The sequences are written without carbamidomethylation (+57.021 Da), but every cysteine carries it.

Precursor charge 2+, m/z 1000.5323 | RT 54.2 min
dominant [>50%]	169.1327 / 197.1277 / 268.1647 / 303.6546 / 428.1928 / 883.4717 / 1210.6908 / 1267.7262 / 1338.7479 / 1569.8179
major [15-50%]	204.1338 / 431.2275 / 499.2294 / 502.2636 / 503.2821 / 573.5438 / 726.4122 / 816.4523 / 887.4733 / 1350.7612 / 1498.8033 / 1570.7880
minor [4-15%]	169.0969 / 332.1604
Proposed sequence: YAPVACAGPLLAAELDALGK 0.99
Modified residues: only the fixed ones; Formula: C90H146N22O27S; Theoretical neutral mass: 1999.0448 Da; Mass error: +2.6 ppm; Explained intensity: 84%; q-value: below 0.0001; Residues whose order the peaks leave open: Y1-A2, P9-L11, A13-L15, D16-L18, G19-K20
Fragment assignments: 1267.7262 y13, 169.1327 internal PV-CO, 268.1647 internal APV, 1210.6908 y12, 1338.7479 y14, 883.4717 y18²⁺, 197.1277 internal PV, 1569.8179 y16, 428.1928 internal PVAC, 887.4733 y9, 1498.8033 y15, 816.4523 y8, 204.1338 y2, 499.2294 internal PVACA, 431.2275 b4, 502.2636 b5, 503.2821 y5, 169.0969 internal AP, 332.1604 b3

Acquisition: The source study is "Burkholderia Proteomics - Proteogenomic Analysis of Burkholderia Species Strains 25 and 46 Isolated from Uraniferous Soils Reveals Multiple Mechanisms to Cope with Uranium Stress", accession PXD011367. The sample under study is from Burkholderia sp. H5.7(2011). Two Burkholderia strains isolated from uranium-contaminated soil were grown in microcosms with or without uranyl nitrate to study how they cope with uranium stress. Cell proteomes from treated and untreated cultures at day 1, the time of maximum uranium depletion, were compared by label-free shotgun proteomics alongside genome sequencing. Recorded for this sample: strain: SRS-46; genome: SAMN08567954; material: cells; treatment: uranyl nitrate; dose: 1000 µM uranium; time: 1 day; medium: 4 M medium with 0.04% yeast extract. Cleaved with trypsin. Mass spectrometer used: Q Exactive.